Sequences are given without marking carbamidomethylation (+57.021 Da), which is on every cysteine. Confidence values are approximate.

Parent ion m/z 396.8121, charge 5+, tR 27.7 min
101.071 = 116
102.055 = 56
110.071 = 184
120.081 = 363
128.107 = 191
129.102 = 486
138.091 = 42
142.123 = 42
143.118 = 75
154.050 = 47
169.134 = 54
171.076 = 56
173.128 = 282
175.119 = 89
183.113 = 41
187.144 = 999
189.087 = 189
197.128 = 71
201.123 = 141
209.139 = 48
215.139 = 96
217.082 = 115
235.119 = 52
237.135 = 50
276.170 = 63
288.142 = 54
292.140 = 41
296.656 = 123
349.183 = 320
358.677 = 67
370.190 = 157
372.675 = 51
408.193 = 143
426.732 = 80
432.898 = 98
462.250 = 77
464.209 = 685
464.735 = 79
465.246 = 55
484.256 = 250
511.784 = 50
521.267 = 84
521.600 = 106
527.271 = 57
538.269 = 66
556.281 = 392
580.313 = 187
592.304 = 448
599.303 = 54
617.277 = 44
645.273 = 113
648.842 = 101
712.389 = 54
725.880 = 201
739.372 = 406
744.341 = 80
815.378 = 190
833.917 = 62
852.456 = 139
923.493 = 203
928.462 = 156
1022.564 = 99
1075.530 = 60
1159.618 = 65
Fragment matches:
y1	175.119
y3	349.183
y4	464.209
y5	592.304
y5 2+	296.656
y6	739.372
y6 2+	370.190
y7	852.456
y7 2+	426.732
y8	923.493
y8 2+	462.250
y9	1022.564
y9 2+	511.784
y10	1159.618
y10 2+	580.313
y11 2+	648.842
y11 3+	432.898
y12 3+	465.246
y13 2+	725.880
y13 3+	484.256
y14 3+	527.271
y15 2+	833.917
y15 3+	556.281
b2	201.123
y5-NH3 2+	288.142
b2-H2O	183.113
a2	173.128
internal-TL-CO	187.144
internal-SE-CO	189.087
internal-TL-H2O	197.128
internal-HV-CO	209.139
internal-TL	215.139
internal-SE	217.082
internal-PH	235.119
internal-HV	237.135
internal-FK	276.170
internal-GPH	292.140
imm E	102.055
imm H	110.071
imm F	120.081
Proposed sequence: VTLSEGPHHVALFKDSSR
How sure: confident
Molecular formula: C87H138N26O27; Explained intensity: 75%; Cleavages seen: 15 of 17; Species: Homo sapiens; Observed mass: 1979.024 Da; Stretches of unproven order: V1-T2

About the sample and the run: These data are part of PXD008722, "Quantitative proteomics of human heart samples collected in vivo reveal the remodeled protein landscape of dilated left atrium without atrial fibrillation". In terms of species, the sample is from Homo sapiens. The sample: material: right atrium biopsy; clinical group: mitral valve regurgitation; fraction: 1. For digestion, trypsin was used. MS/MS on Q Exactive, fragmentation by HCD.